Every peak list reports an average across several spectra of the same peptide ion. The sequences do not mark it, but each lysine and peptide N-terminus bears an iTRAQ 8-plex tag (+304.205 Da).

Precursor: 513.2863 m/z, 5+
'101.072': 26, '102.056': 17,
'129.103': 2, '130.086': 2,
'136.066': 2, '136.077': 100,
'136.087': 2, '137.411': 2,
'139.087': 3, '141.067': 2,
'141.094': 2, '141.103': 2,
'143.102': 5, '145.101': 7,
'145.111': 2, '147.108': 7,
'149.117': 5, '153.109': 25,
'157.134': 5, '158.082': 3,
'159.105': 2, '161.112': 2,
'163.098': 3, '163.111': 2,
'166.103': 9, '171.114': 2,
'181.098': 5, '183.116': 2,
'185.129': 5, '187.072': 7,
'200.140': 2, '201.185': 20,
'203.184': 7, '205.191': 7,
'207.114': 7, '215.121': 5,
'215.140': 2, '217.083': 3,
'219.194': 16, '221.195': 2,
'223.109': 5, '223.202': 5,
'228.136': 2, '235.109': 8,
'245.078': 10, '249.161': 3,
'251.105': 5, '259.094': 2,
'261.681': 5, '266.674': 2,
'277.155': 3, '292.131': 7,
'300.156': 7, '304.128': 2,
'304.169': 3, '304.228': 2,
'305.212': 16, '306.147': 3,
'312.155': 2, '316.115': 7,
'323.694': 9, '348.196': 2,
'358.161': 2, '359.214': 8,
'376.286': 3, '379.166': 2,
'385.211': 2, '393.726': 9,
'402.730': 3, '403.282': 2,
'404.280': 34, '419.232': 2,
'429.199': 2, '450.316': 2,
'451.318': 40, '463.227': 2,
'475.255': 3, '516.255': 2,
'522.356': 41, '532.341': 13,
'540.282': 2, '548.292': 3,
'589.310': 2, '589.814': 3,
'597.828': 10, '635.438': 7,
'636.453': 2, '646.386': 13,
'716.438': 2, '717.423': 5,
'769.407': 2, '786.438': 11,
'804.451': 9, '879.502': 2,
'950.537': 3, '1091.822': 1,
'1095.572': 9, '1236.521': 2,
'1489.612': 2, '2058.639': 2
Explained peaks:
451.318  y1 +K
522.356  y2 +A
261.681  y2^2
635.438  y3 +I
879.502  y5 +DE
950.537  y6 +A
404.280  b1 +V
532.341  b2 +Q
646.386  b3 +N
717.423  b4 +A
804.451  b5 +S
1095.572  b7 +YQ
786.438  b5-18
376.286  a1
157.134  LA-28 internal
171.114  VA internal
185.129  LA internal
187.072  AD internal
200.140  QV-28 internal
207.114  AY-28 internal
217.083  DE-28 internal
223.109  SY-28 internal
228.136  QV internal
235.109  AY internal
245.078  DE internal
249.161  YL-28 internal
251.105  SY internal
277.155  YL internal
292.131  YQ internal
300.156  LAD internal
306.147  AAY internal
316.115  ADE internal
348.196  AYL internal
358.161  DEI internal
379.166  SYQ internal
419.232  AAYL internal
429.199  LADE internal
101.072  Q immonium
102.056  E immonium
136.077  Y immonium
305.212  cleaved tag
Candidates:
1. VQNASYQVAAYLADEIAK: 0.99
Modified residues: only the fixed ones
Formula: C101[13C]14H184N28[15N]2O35
Explained intensity: 65%
Backbone bonds with an ion: 11 of 17

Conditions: The origin of the sample is Escherichia coli. Fragmented using HCD.